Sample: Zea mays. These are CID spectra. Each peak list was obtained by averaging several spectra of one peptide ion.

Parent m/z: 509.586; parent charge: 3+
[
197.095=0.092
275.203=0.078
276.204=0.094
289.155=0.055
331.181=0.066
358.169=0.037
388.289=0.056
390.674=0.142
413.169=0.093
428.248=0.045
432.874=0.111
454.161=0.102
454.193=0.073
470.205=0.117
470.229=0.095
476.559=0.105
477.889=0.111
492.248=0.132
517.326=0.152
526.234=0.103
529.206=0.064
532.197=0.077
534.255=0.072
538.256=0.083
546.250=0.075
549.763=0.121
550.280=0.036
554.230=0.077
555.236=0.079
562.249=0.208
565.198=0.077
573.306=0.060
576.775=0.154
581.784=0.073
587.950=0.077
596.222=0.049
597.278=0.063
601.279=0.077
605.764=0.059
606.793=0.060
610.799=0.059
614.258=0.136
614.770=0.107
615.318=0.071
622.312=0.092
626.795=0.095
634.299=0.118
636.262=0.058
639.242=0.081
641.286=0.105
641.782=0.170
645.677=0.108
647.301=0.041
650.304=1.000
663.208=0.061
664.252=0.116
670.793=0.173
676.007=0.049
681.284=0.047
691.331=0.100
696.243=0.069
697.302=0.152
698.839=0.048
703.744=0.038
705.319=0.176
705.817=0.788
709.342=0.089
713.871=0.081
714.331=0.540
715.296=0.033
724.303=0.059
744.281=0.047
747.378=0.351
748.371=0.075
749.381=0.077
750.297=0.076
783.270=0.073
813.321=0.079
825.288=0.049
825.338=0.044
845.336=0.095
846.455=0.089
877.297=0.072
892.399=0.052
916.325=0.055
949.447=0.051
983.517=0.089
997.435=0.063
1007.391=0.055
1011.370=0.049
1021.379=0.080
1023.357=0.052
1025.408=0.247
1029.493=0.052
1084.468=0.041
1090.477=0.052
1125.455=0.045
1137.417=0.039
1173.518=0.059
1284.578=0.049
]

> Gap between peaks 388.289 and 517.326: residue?
A difference of 129.037 is observed; it matches glutamate (E), residue mass 129.043.

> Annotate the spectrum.
y2 +KK = 275.20, y3 +L = 388.29, y4 +E = 517.33, y6 +DD = 747.38, y7 +V = 846.46, y8 +H = 983.52, y8²⁺ = 492.25, y9²⁺ +D = 549.76, y10²⁺ +N = 606.79, y11²⁺ +S = 650.30, y12²⁺ +Q = 714.33, y12³⁺ = 476.56, b6 = 681.28, b7²⁺ +V = 390.67, y5-NH3 = 615.32, y11-H2O²⁺ = 641.29, y11-NH3²⁺ = 641.78, y12-H2O²⁺ = 705.32, y12-NH3²⁺ = 705.82, b5-H2O = 526.23, b6-NH3 = 664.25, SNDH internal = 454.16, y6 iso1 = 748.37

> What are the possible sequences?
VQSNDHVDDELKK, probability 0.99